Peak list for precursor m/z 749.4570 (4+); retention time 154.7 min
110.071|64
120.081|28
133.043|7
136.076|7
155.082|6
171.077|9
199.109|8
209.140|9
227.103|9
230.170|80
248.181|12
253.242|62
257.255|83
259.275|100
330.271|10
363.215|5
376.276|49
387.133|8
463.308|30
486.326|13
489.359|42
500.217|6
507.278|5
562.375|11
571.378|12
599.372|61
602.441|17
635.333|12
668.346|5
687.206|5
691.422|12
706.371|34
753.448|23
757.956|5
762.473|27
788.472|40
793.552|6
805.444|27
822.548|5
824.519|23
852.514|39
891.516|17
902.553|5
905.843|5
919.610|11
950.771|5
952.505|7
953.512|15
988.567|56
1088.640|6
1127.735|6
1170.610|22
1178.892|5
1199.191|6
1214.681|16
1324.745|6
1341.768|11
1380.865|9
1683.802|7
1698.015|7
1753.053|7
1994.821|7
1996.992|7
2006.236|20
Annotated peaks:
376.276: y1 +K(+229.16)
489.359: y2 +I
602.441: y3 +L
762.473: y4 +C(+57.02)
891.516: y5 +E
988.567: y6 +P
2006.236: y15
171.077: b2 +(+42.01)-AG
599.372: b4 +AK(+229.16)
753.448: b6 +PG
852.514: b7 +V
1088.640: b9 +HV
571.378: a4
824.519: a7
387.133: int. PEC(+57.02)
486.326: int. GAK(+229.16)
500.217: int. PEC(+57.02)L
110.071: imm(H)
133.043: imm(C(cam))
230.170: whole tag
Peptide: (+42.01)-AGAK(+229.16)PGVHVVQLRPIIVPEC(+57.02)LIK(+229.16) (99%)
Modified residues: acetylation on the N-terminus, a TMT 6/10/11-plex tag on K4, carbamidomethylation on C20 and a TMT 6/10/11-plex tag on K23; Molecular formula: C132[13C]8H238N34[15N]2O33S; Theoretical neutral mass: 2993.7982 Da; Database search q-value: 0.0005; Protein match: PLC-beta PH domain-containing protein (MGAL_10B077526, A0A8B6DU27); Protein positions: 2-24; Measured neutral mass: 2993.799 Da

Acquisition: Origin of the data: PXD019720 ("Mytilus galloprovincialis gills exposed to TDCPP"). Taxonomy: Mytilus galloprovincialis. The protease here was trypsin. The data come from LTQ Orbitrap Elite.